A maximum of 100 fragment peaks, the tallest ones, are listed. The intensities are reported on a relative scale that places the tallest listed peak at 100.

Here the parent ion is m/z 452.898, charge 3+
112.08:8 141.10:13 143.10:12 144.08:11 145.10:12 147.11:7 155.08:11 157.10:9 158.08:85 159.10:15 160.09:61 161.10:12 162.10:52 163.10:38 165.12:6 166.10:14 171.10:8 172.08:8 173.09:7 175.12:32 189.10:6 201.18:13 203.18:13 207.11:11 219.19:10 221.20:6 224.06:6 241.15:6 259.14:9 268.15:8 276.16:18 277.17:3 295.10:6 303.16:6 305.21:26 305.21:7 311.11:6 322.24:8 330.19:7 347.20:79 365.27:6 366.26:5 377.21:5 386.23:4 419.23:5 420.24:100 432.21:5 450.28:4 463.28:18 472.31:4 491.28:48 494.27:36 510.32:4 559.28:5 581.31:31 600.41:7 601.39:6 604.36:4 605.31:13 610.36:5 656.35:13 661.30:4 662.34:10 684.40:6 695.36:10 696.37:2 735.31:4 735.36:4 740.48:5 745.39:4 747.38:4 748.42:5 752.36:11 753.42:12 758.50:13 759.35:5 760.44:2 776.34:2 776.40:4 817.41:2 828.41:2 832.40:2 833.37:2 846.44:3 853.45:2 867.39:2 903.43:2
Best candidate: [iTRAQ8plex]-DANGNSFATR (almost certain, 99%)
PTMs: an iTRAQ 8-plex tag on the N-terminus
Theoretical neutral mass: 1355.6736 Da
Explained intensity: 40%
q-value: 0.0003
Annotated peaks:
b1: 420.24
y3: 347.20
b2: 491.28
y4: 494.27
y1: 175.12
y5: 581.31
intact tag: 305.21
y2: 276.16
a2: 463.28
b3: 605.31
y7: 752.36
y6: 695.36
b4: 662.34
y2-NH3: 259.14
b5-NH3: 759.35
b5: 776.40

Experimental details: Organism of origin: Homo sapiens. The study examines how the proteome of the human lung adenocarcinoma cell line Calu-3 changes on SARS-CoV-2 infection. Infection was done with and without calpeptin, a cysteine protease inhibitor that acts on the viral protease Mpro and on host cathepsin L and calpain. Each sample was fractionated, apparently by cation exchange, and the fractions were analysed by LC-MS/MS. Proteolysis: trypsin. Note that the instrument was TripleTOF 5600.